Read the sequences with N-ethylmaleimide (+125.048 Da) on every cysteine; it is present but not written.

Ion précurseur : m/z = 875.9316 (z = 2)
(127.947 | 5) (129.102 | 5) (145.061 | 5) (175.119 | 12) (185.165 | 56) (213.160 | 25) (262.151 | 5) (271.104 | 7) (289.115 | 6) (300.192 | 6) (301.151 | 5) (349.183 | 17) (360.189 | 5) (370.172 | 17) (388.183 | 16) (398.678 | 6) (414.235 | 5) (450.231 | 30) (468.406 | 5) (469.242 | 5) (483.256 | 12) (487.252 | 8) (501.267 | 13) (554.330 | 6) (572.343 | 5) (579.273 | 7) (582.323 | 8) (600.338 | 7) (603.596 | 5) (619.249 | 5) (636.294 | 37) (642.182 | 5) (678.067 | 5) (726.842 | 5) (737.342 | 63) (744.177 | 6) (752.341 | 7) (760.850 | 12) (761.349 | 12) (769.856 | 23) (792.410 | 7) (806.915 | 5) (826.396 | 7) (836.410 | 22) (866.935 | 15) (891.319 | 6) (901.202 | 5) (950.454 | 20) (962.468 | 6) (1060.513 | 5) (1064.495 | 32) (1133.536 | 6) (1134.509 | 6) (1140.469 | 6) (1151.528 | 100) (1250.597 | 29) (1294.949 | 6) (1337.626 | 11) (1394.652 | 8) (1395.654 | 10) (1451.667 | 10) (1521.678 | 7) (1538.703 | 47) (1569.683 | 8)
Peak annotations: 1151.528 (y11); 737.342 (y7); 185.165 (a2); 1538.703 (y16); 636.294 (y6); 1064.495 (y10); 450.231 (y4); 1250.597 (y12); 213.160 (b2); 769.856 (y16++); 836.410 (y8); 950.454 (y9); 349.183 (y3); 388.183 (int. SVSN); 501.267 (b6); 483.256 (b6-H2O); 761.349 (y16-NH3++); 175.119 (y1); 760.850 (y16-H2O++); 1337.626 (y13); 1395.654 (y14 13C); 1451.667 (y15); 582.323 (b7-H2O); 1394.652 (y14); 600.338 (b7); 579.273 (y5); 826.396 (y17++); 1521.678 (y16-NH3); 1134.509 (y11-NH3); 300.192 (b3); 289.115 (int. SGGS); 145.061 (int. SG); 262.151 (y2); 414.235 (b5); 572.343 (a7); 301.151 (int. VSN)
Ranked matches:
  VISGGSVSNNVTGETSSR 99%
Modifications: none
Elemental formula: C69H119N23O30
Calculated mass: 1749.8493 Da
Backbone bonds with an ion: 17 of 17
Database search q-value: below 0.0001
Protein match: SAXO downstream of blistered (Sdb, A1Z9M5)
Location: 3655-3672
Taxon: Drosophila melanogaster
Neutral mass: 1749.849 Da
Order not fixed by the main ion series: none

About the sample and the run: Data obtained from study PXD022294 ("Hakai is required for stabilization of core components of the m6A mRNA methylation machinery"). The origin of the sample is Drosophila melanogaster. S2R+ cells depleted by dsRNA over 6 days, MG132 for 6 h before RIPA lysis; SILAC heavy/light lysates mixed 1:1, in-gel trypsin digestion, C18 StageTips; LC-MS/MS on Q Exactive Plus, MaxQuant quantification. Proteolytic enzyme: trypsin. Recorded with HCD fragmentation (instrument: Q Exactive Plus).